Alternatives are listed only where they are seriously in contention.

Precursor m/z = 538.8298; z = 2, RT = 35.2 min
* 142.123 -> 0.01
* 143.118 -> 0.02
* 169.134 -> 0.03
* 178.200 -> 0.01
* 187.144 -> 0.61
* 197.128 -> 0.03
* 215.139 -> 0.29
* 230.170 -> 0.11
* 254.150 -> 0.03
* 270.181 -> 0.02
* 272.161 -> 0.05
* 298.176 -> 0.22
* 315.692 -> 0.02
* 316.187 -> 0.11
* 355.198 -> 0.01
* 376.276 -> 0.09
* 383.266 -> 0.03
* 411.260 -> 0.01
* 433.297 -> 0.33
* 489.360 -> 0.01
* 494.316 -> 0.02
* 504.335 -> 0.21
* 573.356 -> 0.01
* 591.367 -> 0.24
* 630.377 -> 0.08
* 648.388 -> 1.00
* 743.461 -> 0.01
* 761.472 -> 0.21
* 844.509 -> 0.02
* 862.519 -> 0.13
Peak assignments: 376.276 -> y1 +K[+229.1629]; 433.297 -> y2 +G; 504.335 -> y3 +A; 591.367 -> y4 +S; 648.388 -> y5 +G; 761.472 -> y6 +I; 862.519 -> y7 +T; 215.139 -> b2 +TL; 316.187 -> b3 +T; 573.356 -> y4-18; 630.377 -> y5-18; 315.692 -> y5-18(2+); 743.461 -> y6-18; 844.509 -> y7-18; 197.128 -> b2-18; 298.176 -> b3-18; 411.260 -> b4-18; 187.144 -> a2; 254.150 -> TIG-18 internal; 272.161 -> TIG internal; 230.170 -> tag ion
Ranking:
1. TLTIGSAGK[+229.1629]: near certain, 98%
Molecular formula: C44[13C]4H86N11[15N]O15
Calculated monoisotopic mass: 1075.6440 Da
Mass error: +1.0 ppm
Bond coverage: 7 of 8
Measured neutral mass: 1075.645 Da
Residues the ladder does not order: T1-L2

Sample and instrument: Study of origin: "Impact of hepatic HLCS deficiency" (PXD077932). Taxon: Mus musculus. Sample details: run type: fraction series; material: liver; genotype: Hlcs floxed; time: 24 h fasted; tmt mix: eGFP-injected control and iCre-injected Hlcs liver knockout; fraction: 15. For digestion, trypsin was used. These are HCD spectra acquired on Orbitrap Fusion Lumos.